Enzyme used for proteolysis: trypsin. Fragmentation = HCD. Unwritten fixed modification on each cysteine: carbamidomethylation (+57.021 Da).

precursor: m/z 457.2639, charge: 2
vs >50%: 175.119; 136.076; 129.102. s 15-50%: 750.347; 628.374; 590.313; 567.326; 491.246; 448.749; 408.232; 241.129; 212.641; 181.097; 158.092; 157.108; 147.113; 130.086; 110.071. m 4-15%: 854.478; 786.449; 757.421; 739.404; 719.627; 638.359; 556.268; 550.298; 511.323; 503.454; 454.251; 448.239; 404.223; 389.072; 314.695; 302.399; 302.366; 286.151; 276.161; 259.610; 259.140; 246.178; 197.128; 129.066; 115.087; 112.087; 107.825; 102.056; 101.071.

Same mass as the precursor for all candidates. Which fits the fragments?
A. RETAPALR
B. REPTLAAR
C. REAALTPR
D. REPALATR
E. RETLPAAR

D, sequence REPALATR. Matched fragment ions of the b and y series: 6 for A, 6 for B, 6 for C, 10 for D and 6 for E.

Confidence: very strong
Fragment assignments: {"y(1) +R": 175.119, "y(2) +T": 276.161, "y(6)": 628.374, "y(6)²⁺": 314.695, "y(7) +E": 757.421, "b(2) +RE": 286.151, "b(4) +PA": 454.251, "b(5) +L": 567.326, "b(6) +A": 638.359, "b(7) +T": 739.404, "y(1)-H2O": 157.108, "y(1)-NH3": 158.092, "y(2)-NH3": 259.140, "b(5)-NH3": 550.298, "prec-NH3²⁺": 448.749, "E immonium": 102.056, "R-NH3 immonium": 112.087}